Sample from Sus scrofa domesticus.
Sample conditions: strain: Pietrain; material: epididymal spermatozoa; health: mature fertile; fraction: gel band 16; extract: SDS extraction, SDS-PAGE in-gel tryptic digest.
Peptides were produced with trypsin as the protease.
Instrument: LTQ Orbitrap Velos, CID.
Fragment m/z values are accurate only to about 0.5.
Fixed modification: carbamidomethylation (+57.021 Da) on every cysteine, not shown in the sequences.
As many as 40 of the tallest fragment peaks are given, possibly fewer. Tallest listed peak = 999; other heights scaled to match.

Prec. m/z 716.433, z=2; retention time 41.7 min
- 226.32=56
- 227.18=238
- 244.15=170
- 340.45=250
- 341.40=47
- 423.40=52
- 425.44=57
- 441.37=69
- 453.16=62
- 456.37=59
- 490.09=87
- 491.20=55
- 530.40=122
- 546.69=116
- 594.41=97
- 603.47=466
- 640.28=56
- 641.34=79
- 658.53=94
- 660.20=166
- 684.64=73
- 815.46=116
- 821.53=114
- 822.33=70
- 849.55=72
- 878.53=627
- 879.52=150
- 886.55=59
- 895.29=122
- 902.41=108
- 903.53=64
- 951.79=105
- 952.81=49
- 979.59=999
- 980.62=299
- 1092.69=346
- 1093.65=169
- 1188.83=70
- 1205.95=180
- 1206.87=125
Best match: IILLTGYQTGKPK
How sure: 0.99
Modifications: none
Molecular formula: C67H114N16O18
Calculated mass: 1430.8497 Da
Share of listed intensity explained: 82%
Bond coverage: 9 of 12
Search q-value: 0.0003
Order not shown by the fragments: T9-K11, P12-K13
Fragment ions:
244.15: y(2)
530.40: y(5)
658.53: y(6)
821.53: y(7)
878.53: y(8)
979.59: y(9)
1092.69: y(10)
1205.95: y(11)
603.47: y(11)^2
660.20: y(12)^2
227.18: b(2)
340.45: b(3)
453.16: b(4)
902.41: b(8)
1188.83: b(11)
226.32: y(2)-H2O
640.28: y(6)-H2O
641.34: y(6)-NH3
425.44: a(4)
594.41: y(11)-H2O^2 or b(6)-NH3
879.52: y(8) M+1
903.53: b(8) M+1
980.62: y(9) M+1
1093.65: y(10) M+1
1206.87: y(11) M+1